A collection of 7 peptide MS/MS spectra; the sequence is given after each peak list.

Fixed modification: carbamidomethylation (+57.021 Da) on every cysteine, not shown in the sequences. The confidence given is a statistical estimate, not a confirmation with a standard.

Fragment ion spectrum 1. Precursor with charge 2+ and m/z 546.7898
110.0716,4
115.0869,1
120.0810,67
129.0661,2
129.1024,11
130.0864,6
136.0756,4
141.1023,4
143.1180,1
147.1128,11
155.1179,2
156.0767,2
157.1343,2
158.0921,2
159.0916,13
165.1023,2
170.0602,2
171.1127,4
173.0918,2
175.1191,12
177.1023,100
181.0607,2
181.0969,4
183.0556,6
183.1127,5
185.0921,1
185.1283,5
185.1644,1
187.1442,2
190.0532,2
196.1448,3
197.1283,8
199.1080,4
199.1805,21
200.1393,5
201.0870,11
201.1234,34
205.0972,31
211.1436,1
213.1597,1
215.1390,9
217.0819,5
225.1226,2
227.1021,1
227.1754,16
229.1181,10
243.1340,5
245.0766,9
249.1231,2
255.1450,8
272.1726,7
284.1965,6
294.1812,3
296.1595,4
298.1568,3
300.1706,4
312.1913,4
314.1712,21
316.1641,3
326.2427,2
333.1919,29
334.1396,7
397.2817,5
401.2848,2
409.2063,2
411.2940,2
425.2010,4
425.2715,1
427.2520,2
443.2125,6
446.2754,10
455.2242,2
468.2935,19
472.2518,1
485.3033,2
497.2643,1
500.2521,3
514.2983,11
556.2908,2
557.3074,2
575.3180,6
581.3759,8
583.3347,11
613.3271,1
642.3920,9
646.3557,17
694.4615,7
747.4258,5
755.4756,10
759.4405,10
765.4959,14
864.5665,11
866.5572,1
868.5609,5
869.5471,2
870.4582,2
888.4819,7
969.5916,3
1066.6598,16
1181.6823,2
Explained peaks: 120.0810 -> imm(F); 129.1024 -> y1-H2O; 130.0864 -> y1-NH3; 147.1128 -> y1; 157.1343 -> internal IA-CO; 159.0916 -> imm(W); 173.0918 -> internal AE-CO; 177.1023 -> a2; 185.1283 -> internal IA; 201.0870 -> internal AE; 205.0972 -> b2; 215.1390 -> internal EI-CO; 225.1226 -> internal EI-H2O; 243.1340 -> internal EI; 296.1595 -> internal EIA-H2O; 300.1706 -> internal LW; 314.1712 -> internal EIA; 316.1641 -> y2-NH3; 333.1919 -> y2; 334.1396 -> b3; 427.2520 -> internal IAEL; 443.2125 -> internal EIAE; 446.2754 -> y3; 500.2521 -> b5-H2O; 557.3074 -> y4-H2O; 575.3180 -> y4; 646.3557 -> y5; 759.4405 -> y6; 888.4819 -> y7
Match: GFEIAELWK
Confidence: very high, 99%
Not ruled out: none in contention

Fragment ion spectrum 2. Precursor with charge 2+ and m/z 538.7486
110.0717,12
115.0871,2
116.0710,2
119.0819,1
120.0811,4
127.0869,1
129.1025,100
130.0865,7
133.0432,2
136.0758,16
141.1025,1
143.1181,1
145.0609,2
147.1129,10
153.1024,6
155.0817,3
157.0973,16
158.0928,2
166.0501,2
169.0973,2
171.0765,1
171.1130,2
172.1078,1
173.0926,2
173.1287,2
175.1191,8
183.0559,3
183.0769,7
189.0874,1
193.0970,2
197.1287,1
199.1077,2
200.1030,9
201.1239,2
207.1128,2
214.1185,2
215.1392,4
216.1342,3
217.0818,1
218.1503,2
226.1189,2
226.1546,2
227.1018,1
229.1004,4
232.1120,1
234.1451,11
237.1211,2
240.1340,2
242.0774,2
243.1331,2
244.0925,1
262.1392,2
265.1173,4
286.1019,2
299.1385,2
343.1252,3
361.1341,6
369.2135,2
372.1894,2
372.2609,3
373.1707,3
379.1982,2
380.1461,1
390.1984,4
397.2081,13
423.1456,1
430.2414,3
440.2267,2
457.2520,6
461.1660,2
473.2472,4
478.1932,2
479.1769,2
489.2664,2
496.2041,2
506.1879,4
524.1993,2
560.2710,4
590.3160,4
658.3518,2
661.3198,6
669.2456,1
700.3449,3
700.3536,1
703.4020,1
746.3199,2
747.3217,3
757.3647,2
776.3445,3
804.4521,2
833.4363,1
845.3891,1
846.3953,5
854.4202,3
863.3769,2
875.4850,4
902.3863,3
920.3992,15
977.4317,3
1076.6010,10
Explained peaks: 129.1025 -> a2; 130.0865 -> y1-NH3; 136.0758 -> imm(Y); 145.0609 -> internal GS; 147.1129 -> y1; 157.0973 -> b2; 189.0874 -> internal DT-CO; 214.1185 -> b3; 216.1342 -> y2-H2O; 217.0818 -> internal DT; 234.1451 -> y2; 237.1211 -> internal TY-CO; 265.1173 -> internal TY; 361.1341 -> internal GSDT; 379.1982 -> y3-H2O; 380.1461 -> internal DTY; 397.2081 -> y3; 560.2710 -> y4; 661.3198 -> y5; 776.3445 -> y6; 863.3769 -> y7; 902.3863 -> y8-H2O; 920.3992 -> y8
Match: GVGSDTYYSK
Confidence: very high, 99%
Not ruled out: none in contention

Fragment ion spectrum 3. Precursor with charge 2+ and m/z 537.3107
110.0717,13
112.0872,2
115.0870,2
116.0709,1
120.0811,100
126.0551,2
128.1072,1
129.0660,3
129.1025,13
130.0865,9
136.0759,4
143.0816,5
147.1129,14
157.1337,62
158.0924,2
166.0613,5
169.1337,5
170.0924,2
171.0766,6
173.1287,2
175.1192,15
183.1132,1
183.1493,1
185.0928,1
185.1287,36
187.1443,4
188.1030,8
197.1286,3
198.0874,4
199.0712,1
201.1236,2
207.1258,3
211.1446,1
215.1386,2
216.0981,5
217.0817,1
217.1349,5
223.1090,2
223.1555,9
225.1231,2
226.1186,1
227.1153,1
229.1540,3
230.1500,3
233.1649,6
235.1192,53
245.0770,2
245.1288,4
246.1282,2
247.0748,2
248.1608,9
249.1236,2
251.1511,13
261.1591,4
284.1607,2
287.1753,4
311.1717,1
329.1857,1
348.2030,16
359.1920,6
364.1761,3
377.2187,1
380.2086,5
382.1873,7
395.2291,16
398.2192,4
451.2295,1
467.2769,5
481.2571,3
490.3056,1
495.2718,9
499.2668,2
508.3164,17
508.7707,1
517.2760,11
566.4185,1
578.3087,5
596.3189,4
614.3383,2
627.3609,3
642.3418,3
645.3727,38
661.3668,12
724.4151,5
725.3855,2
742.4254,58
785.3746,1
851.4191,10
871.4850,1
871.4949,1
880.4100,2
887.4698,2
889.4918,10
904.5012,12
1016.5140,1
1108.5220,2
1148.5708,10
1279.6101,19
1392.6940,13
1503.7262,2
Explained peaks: 110.0717 -> imm(H); 120.0811 -> imm(F); 129.1025 -> y1-H2O; 130.0865 -> y1-NH3; 147.1129 -> y1; 157.1337 -> a2; 185.1287 -> b2; 207.1258 -> internal PH-CO; 217.1349 -> internal FP-CO; 223.1555 -> internal HI-CO; 230.1500 -> y2-H2O; 233.1649 -> internal LF-CO; 235.1192 -> internal PH; 245.1288 -> internal FP; 248.1608 -> y2; 249.1236 -> internal FT; 251.1511 -> internal HI; 261.1591 -> internal LF; 348.2030 -> internal PHI; 377.2187 -> y3-H2O; 382.1873 -> internal FPH; 395.2291 -> y3; 398.2192 -> internal HIF; 490.3056 -> y4-H2O; 495.2718 -> internal LFPH; 499.2668 -> internal HIFT; 508.3164 -> y4; 596.3189 -> internal PHIFT; 627.3609 -> y5-H2O; 645.3727 -> y5; 724.4151 -> y6-H2O; 742.4254 -> y6; 871.4850 -> y7-H2O; 889.4918 -> y7
Match: ALFPHIFTK
Confidence: very high, 99%
Not ruled out: none in contention

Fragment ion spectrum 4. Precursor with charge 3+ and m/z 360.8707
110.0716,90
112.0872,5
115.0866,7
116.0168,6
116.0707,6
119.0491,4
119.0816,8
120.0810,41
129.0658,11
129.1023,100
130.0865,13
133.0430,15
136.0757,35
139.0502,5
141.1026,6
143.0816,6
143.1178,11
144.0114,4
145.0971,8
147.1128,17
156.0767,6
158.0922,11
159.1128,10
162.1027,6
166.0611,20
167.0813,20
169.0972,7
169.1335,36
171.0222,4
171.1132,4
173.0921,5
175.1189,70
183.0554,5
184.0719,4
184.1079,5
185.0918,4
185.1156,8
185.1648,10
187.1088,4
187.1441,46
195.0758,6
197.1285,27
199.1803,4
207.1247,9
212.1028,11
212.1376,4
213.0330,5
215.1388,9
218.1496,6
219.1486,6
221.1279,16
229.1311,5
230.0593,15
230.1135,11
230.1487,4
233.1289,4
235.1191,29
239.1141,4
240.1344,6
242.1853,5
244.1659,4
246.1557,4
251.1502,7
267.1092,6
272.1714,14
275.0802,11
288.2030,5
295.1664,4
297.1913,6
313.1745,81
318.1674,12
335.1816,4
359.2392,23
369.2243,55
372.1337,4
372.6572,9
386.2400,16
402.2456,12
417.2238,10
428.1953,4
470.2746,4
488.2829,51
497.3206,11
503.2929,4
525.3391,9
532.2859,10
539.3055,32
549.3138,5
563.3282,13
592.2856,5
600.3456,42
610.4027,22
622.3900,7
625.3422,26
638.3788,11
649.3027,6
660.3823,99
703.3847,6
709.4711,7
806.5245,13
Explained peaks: 112.0872 -> imm(R-NH3); 133.0430 -> a1; 158.0922 -> y1-NH3; 175.1189 -> y1; 185.1156 -> y3++; 272.1714 -> y2; 275.0802 -> b2; 297.1913 -> y5-NH3++; 369.2243 -> y3; 372.1337 -> b3; 497.3206 -> y4; 610.4027 -> y5; 709.4711 -> y6; 806.5245 -> y7
Match: CNPVLKPPR
Confidence: very high, 99%
Not ruled out: none in contention

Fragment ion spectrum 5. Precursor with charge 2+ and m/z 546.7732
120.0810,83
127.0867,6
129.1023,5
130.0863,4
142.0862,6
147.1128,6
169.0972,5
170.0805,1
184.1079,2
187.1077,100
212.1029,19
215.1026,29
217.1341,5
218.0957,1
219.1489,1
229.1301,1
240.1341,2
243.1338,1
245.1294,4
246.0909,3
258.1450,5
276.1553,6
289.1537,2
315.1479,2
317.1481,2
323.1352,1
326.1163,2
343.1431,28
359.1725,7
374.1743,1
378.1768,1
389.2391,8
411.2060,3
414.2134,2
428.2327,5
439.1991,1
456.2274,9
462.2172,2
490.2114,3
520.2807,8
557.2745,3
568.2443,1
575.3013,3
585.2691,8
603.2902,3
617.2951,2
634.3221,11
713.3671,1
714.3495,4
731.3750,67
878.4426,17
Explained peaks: 120.0810 -> imm(F); 129.1023 -> y1-H2O; 130.0863 -> y1-NH3; 147.1128 -> y1; 184.1079 -> internal PN-CO; 187.1077 -> a2; 212.1029 -> internal PN; 215.1026 -> b2; 217.1341 -> internal FP-CO; 218.0957 -> internal NM-CO; 243.1338 -> internal LE; 245.1294 -> internal FP; 246.0909 -> internal NM; 258.1450 -> y2-H2O; 276.1553 -> y2; 343.1431 -> internal PNM; 359.1725 -> internal FPN; 374.1743 -> internal MLE; 389.2391 -> y3; 456.2274 -> internal PNML; 490.2114 -> internal FPNM; 520.2807 -> y4; 585.2691 -> internal PNMLE; 617.2951 -> y5-NH3; 634.3221 -> y5; 713.3671 -> y6-H2O; 714.3495 -> y6-NH3; 731.3750 -> y6; 878.4426 -> y7
Match: DVFPNMLEK
Confidence: very high, 99%
Not ruled out: none in contention

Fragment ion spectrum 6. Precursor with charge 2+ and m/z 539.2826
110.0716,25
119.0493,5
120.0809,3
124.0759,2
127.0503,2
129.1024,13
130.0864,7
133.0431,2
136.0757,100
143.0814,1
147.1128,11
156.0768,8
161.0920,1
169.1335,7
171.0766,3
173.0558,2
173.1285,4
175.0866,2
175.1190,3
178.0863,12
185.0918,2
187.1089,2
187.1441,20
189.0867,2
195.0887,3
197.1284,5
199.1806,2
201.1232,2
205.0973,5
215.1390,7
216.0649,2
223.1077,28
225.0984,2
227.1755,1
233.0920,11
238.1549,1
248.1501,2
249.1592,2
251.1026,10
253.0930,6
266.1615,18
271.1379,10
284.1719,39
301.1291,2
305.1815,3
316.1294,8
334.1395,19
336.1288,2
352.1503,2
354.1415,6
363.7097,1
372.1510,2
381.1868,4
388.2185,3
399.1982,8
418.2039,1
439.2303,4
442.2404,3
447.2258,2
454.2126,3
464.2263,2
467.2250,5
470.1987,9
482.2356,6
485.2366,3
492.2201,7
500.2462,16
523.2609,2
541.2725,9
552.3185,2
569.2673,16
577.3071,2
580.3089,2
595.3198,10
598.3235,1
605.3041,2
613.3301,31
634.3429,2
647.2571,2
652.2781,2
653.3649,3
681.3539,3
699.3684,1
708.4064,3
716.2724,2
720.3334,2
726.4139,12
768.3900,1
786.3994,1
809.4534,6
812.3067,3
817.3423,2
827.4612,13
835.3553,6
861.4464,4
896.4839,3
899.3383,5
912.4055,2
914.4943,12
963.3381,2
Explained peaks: 110.0716 -> imm(H); 129.1024 -> y1-H2O; 130.0864 -> y1-NH3; 136.0757 -> imm(Y); 147.1128 -> y1; 161.0920 -> internal ST-CO; 171.0766 -> internal ST-H2O; 187.1441 -> internal TI-CO; 189.0867 -> internal ST; 197.1284 -> internal TI-H2O; 199.1806 -> internal IL-CO; 215.1390 -> internal TI; 223.1077 -> a2; 225.0984 -> internal DH-CO; 227.1755 -> internal IL; 233.0920 -> b2-H2O; 251.1026 -> b2; 253.0930 -> internal DH; 266.1615 -> y2-H2O; 284.1719 -> y2; 334.1395 -> b3-H2O; 336.1288 -> internal TDH-H2O; 352.1503 -> b3; 354.1415 -> internal TDH; 363.7097 -> y6++; 381.1868 -> y3-H2O; 399.1982 -> y3; 447.2258 -> b4-H2O; 467.2250 -> internal LTDH; 482.2356 -> y4-H2O; 500.2462 -> y4; 595.3198 -> y5-H2O; 613.3301 -> y5; 708.4064 -> y6-H2O; 726.4139 -> y6; 809.4534 -> y7-H2O; 827.4612 -> y7; 896.4839 -> y8-H2O; 914.4943 -> y8
Match: YSTILTDHK
Confidence: very high, 99%
Not ruled out: none in contention

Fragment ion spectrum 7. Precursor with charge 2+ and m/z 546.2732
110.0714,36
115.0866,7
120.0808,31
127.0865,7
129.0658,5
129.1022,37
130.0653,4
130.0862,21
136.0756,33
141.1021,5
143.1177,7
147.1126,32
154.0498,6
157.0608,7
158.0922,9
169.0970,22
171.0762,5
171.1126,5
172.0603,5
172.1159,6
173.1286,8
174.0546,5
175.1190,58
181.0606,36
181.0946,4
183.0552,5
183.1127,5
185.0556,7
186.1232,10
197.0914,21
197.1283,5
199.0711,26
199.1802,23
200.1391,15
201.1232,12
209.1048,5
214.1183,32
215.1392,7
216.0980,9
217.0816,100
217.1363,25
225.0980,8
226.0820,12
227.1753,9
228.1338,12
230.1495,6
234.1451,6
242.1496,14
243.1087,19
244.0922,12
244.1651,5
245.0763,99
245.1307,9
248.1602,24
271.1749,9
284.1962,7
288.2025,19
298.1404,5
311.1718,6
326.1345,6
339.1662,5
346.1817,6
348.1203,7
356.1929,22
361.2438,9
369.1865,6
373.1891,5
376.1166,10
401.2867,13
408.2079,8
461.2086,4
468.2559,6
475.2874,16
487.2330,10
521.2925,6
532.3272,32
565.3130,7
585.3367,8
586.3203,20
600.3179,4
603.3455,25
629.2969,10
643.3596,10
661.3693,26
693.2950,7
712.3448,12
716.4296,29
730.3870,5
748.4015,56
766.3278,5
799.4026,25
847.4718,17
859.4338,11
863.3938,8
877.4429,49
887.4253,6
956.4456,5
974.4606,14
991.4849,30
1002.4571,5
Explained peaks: 129.1022 -> y1-H2O; 130.0862 -> y1-NH3; 147.1126 -> y1; 217.0816 -> a2; 230.1495 -> y2-H2O; 245.0763 -> b2; 248.1602 -> y2; 348.1203 -> a3; 356.1929 -> internal IQN; 361.2438 -> y3; 373.1891 -> internal MIQ; 376.1166 -> b3; 475.2874 -> y4; 487.2330 -> internal MIQN; 585.3367 -> y5-H2O; 586.3203 -> y5-NH3; 603.3455 -> y5; 716.4296 -> y6; 847.4718 -> y7
Match: DEMIQNITK
Confidence: very high, 99%
Not ruled out: none in contention

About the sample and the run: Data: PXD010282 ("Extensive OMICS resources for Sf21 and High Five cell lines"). The study's record names Spodoptera frugiperda and Trichoplusia ni. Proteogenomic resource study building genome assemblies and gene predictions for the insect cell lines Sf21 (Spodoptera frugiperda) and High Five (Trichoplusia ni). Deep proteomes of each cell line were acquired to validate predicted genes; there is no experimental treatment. Recorded for this sample: strain: Sf21; material: cells; extract: tryptic peptides, high pH reversed-phase prefractionated; method: MaxQuant Andromeda peak list, HCD FTMS. The peptides come from proteins digested with trypsin. Processing: isotope clusters collapsed and converted to charge 1; other peaks left as measured.